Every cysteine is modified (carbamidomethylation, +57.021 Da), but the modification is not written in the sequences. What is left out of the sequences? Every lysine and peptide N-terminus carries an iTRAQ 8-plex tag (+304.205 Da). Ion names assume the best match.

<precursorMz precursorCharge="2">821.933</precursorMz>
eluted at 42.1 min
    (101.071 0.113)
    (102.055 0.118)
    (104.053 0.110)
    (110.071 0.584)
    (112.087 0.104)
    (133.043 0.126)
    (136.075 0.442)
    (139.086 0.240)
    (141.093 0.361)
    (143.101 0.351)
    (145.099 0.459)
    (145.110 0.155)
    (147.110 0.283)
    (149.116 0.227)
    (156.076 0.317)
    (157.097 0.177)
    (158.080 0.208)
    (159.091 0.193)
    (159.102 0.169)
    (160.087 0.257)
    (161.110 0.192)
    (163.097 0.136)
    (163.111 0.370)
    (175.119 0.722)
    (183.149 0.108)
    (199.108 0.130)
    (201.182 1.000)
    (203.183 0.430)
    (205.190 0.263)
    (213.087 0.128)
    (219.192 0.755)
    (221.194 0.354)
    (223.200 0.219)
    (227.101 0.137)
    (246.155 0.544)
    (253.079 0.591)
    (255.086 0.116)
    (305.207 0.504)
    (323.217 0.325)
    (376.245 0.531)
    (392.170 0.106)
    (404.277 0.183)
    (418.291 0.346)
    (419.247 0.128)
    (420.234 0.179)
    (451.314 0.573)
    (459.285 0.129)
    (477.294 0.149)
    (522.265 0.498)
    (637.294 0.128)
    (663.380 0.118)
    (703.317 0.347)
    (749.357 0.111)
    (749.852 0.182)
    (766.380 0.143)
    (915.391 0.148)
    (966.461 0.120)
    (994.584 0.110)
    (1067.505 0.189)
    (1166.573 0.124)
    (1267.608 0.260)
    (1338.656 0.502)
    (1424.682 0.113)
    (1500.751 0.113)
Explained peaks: 175.119 -> y1, 246.155 -> y2, 522.265 -> y4, 637.294 -> y5, 966.461 -> y8, 1067.505 -> y9, 1166.573 -> y10, 1267.608 -> y11, 376.245 -> b1, 477.294 -> b2, 459.285 -> b2-H2O, 102.055 -> imm E, 112.087 -> imm R-NH3
Call: ATVTSLEDFEAR [confident]
Mods: only the fixed ones | Formula: C64[13C]7H115N18[15N]O25 | Bonds covered: 8 of 11 | Protein: Putative nuclear distribution protein nudE-like 1-B (C7M84_004831, A0A3R7M9E7) | Residues: 93-104 | Protein's organism: Penaeus vannamei | Precursor neutral mass: 1641.851 Da | Order not fixed by the main ion series: S5-E7, F9-E10

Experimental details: Sample source (organism): Penaeus vannamei. The sample: material: hepatopancreas; treatment: white spot syndrome virus infection; time: 12 h post infection. The enzyme used for digestion was trypsin. Data acquired on Q Exactive HF.